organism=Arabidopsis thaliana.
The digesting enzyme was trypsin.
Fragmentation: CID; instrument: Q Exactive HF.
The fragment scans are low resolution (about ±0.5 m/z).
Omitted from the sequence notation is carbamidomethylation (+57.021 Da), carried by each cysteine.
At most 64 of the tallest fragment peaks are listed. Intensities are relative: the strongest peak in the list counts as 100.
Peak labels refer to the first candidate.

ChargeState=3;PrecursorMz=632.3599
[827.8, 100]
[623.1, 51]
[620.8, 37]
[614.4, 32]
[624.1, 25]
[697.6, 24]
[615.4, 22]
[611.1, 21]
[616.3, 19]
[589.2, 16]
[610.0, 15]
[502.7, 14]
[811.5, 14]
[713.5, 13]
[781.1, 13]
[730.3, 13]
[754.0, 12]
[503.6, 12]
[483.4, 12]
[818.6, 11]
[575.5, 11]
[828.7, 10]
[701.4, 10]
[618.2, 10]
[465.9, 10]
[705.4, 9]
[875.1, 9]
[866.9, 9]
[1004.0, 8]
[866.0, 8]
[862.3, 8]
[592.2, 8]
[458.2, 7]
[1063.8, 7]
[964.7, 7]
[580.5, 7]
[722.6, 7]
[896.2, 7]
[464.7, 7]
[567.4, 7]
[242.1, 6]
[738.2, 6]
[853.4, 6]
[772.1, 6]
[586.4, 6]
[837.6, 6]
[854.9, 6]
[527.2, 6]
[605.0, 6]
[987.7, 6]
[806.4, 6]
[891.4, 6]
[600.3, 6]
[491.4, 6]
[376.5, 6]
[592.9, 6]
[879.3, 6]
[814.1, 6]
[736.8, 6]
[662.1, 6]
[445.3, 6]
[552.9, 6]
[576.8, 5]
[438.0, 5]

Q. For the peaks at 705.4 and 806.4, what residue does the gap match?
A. The peaks are 101.0 apart, matching threonine (T) with residue mass 101.0.

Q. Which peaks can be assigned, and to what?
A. b2 at 242.1; y4 at 491.4; y9++ at 502.7; y5 at 592.2; y6 at 705.4; y13++ at 754.0; y7 at 806.4; y14-H2O++ at 818.6; y14++ at 827.8; b15-H2O++ at 866.0; b15++ at 875.1

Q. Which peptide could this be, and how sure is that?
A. IKFNIKFPTTLTSEQK
Match probability: 0.99

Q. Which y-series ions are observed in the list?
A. y4, y5, y6, y7, y9, y13 and y14.